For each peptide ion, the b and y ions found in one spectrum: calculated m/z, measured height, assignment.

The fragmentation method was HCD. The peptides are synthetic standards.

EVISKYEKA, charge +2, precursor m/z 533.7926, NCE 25
218.15  21% [y2+] | 229.12  69% [b2+] | 342.20  12% [b3+] | 347.19  5% [y3+] | 363.20  8% [y6++] | 419.74  59% [y7++] | 429.23  4% [b4+] | 469.27  21% [y8++]
489.27  24% [b8++] | 510.26  21% [y4+] | 557.33  2% [b5+] | 638.35  15% [y5+] | 720.39  3% [b6+] | 725.38  83% [y6+] | 838.47  100% [y7+] | 849.44  12% [b7+]
937.54  1% [y8+] | 977.53  1% [b8+]

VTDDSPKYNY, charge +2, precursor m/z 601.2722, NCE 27
182.08  28% [y1+] | 201.12  63% [b2+] | 296.12  6% [y2+] | 316.15  5% [b3+] | 431.18  8% [b4+] | 459.19  4% [y3+] | 518.21  7% [b5+] | 551.74  3% [y9++]
587.28  6% [y4+] | 684.34  65% [y5+] | 743.36  2% [b7+] | 771.37  32% [y6+] | 886.39  27% [y7+] | 906.42  11% [b8+] | 1001.42  100% [y8+] | 1020.46  18% [b9+]
1102.47  50% [y9+]

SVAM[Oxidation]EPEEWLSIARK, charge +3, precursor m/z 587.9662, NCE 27
187.11  20% [b2+] | 258.14  5% [b3+] | 287.69  2% [y5++] | 344.23  2% [y6++] | 374.25  3% [y3+] | 405.18  2% [b4+] | 437.27  1% [y7++] | 487.34  3% [y4+]
534.22  2% [b5+] | 574.37  15% [y5+] | 614.84  28% [y10++] | 679.36  19% [y11++] | 687.45  6% [y6+] | 752.88  20% [y12++] | 788.40  100% [y13++] | 873.53  3% [y7+]
889.36  4% [b8+] | 1002.57  1% [y8+] | 1228.67  6% [y10+] | 1357.71  2% [y11+]

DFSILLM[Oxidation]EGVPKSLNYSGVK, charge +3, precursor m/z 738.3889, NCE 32
147.11  19% [y1+] | 246.18  5% [y2+] | 263.10  49% [b2+] | 303.20  8% [y3+] | 350.13  44% [b3+] | 390.23  9% [y4+] | 463.22  7% [b4+] | 498.28  2% [y9++]
546.81  29% [y10++] | 553.30  6% [y5+] | 576.30  7% [b5+] | 596.34  10% [y11++] | 624.85  6% [y12++] | 667.34  8% [y6+] | 689.39  11% [b6+] | 717.37  4% [b13++]
762.89  30% [y14++] | 780.43  7% [y7+] | 819.43  46% [y15++] | 867.46  22% [y8+] | 875.97  56% [y16++] | 932.52  11% [y17++] | 976.03  26% [y18++] | 995.55  5% [y9+]
1092.60  100% [y10+] | 1191.67  4% [y11+] | 1248.69  13% [y12+] | 1377.74  9% [y13+] | 1524.77  3% [y14+]

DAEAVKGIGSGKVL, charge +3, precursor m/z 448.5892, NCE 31
132.10  30% [y1+] | 187.07  100% [b2+] | 231.17  26% [y2+] | 252.16  10% [y5++] | 280.67  3% [y6++] | 316.11  30% [b3+] | 359.27  5% [y3+] | 387.15  11% [b4+]
416.29  17% [y4+] | 429.77  42% [y9++] | 479.31  20% [y10++] | 486.22  6% [b5+] | 503.32  9% [y5+] | 514.83  46% [y11++] | 560.34  45% [y6+] | 579.35  40% [y12++]
606.83  3% [b13++] | 671.34  22% [b7+] | 673.42  4% [y7+] | 730.45  35% [y8+] | 784.42  6% [b8+] | 858.54  16% [y9+] | 957.61  3% [y10+]

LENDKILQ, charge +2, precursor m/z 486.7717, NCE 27
147.08  54% [y1+] | 243.13  61% [b2+] | 260.16  17% [y2+] | 357.18  4% [b3+] | 430.23  2% [y7++] | 472.20  3% [b4+] | 501.34  7% [y4+] | 600.30  16% [b5+]
616.37  12% [y5+] | 713.38  40% [b6+] | 730.41  100% [y6+] | 826.47  25% [b7+] | 859.45  45% [y7+]